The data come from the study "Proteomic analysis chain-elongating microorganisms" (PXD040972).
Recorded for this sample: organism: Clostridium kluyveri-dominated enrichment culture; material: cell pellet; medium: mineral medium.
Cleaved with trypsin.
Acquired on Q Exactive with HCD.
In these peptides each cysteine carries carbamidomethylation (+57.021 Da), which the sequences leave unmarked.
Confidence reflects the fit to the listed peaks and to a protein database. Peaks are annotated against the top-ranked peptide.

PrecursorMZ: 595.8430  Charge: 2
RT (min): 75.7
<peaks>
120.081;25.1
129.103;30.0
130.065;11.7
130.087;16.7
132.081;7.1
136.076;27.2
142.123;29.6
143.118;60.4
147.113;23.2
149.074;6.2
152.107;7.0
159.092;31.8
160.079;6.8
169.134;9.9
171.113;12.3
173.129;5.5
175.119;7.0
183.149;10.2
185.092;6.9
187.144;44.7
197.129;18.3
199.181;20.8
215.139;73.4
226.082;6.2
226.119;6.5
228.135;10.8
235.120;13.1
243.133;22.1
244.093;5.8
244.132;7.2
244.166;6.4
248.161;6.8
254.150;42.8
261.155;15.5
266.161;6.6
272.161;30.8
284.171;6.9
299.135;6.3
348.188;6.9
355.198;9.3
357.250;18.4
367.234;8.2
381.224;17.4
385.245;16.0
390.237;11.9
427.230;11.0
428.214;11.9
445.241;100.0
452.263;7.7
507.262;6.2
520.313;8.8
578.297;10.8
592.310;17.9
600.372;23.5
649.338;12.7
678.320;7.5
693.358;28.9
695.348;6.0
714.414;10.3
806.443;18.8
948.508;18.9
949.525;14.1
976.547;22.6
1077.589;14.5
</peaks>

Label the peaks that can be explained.
immonium F 120.081
y1-H2O 129.103
y1-NH3 130.087
internal-GL-CO 143.118
y1 147.113
internal-GL 171.113
internal-PS 185.092
a2 187.144
b2-H2O 197.129
b2 215.139
y2-NH3 244.132
a3 244.166
b3-H2O 254.150
y2 261.155
b3 272.161
internal-PSN 299.135
y3 348.188
a4 357.250
b4-H2O 367.234
b4 385.245
y4-H2O 427.230
y4-NH3 428.214
y4 445.241
y5 592.310
y6 693.358
y7 806.443
y9 976.547
y10 1077.589

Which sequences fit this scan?
ITGLITFPSNK
Confidence: 99%